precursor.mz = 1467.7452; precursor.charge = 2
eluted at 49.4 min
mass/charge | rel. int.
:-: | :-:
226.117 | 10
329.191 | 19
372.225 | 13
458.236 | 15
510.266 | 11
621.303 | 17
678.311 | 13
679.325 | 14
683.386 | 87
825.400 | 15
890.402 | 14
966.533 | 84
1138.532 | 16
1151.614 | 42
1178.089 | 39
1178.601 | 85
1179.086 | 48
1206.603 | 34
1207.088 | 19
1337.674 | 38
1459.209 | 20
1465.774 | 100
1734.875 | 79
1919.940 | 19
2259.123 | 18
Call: GPTGPIGPP[Oxidation]GPAGQPGDKGEGGAP[Oxidation]GLP[Oxidation]GIAGPR
How sure: 0.35
Assigned peaks:
- 329.19: y3 +GPR
- 683.39: y7
- 966.53: y10 +P[Oxidation]GL
- 1151.61: y13 +GGA
- 1337.67: y15 +GE
- 1465.77: y16 +K
- 1734.88: y19 +PGD
- 1919.94: y21 +GQ
- 1178.09: y26^2
- 1206.60: y27^2 +G
- 1459.21: p-17^2
- 226.12: int(QP)
- 1178.60: y26^2 13C

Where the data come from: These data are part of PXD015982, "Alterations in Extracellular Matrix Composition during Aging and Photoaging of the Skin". The biological material was derived from Homo sapiens. Cryo-milled skin was extracted step-wise into a cellular fraction (NaCl/CHAPS), a soluble ECM fraction (chaotrope) and an insoluble ECM fraction (CNBr digest). Each fraction was digested by FASP with trypsin and analysed by nanoLC C18 120-min gradient on an LTQ Orbitrap Velos with top-20 CID. Peptides were produced with trypsin as the protease. The experiment used LTQ Orbitrap Velos as its mass spectrometer.